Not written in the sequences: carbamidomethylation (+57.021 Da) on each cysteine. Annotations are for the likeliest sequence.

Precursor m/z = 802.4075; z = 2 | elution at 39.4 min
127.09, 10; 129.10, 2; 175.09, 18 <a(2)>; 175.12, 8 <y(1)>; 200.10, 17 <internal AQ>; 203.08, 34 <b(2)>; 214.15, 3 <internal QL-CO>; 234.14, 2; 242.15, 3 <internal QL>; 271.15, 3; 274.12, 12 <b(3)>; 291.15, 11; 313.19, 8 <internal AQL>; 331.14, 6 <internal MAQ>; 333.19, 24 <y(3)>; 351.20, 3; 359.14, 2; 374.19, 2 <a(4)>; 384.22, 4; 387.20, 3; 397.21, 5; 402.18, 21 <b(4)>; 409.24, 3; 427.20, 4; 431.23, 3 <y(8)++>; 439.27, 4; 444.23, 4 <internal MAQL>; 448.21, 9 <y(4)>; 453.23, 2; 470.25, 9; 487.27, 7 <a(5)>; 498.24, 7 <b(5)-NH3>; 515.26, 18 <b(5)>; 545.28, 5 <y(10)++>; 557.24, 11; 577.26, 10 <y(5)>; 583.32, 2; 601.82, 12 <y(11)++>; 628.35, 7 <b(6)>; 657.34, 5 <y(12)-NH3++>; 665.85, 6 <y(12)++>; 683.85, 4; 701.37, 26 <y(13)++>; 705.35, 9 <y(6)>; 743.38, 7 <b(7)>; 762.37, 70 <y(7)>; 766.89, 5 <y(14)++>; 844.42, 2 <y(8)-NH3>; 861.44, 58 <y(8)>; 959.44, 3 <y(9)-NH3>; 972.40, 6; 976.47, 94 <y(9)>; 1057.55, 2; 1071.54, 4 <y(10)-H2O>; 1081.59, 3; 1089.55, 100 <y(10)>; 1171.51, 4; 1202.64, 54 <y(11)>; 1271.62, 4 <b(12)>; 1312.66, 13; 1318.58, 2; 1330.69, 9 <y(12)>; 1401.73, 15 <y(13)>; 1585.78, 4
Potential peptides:
1. AMAQLLDVGKEDSAR (prob. 0.99)
Mods: none
Backbone bonds with an ion: 13 of 14
Protein's organism: Sordaria macrospora
Residues whose order the peaks leave open: S13-A14
Likely also present: ASQFAQTQWCYSK (2+), giving y(2) = 234.14 | y(3) = 397.21 | y(4) = 557.24 | y(9) = 1171.51 | y(10) = 1318.58

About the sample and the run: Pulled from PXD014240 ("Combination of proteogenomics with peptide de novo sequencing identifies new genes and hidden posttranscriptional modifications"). Material from Sordaria macrospora was analysed. Proteogenomics study refining the genome annotation of the model fungus Sordaria macrospora by combining database searches, six-frame translation and de novo peptide sequencing. Wild-type mycelium was grown in different media (BMM, CM, SWG) and for different times (2 to 7 days) to cover developmental and physiological states, including detection of A-to-I RNA editing events. Recorded for this sample: strain: R19027 (wild type); genotype: wild type; genome: PRJNA391581; material: mycelium; time: 7 days; medium: BMM liquid medium; method: trypsin digestion, pH 8. Peptides were produced with trypsin as the protease.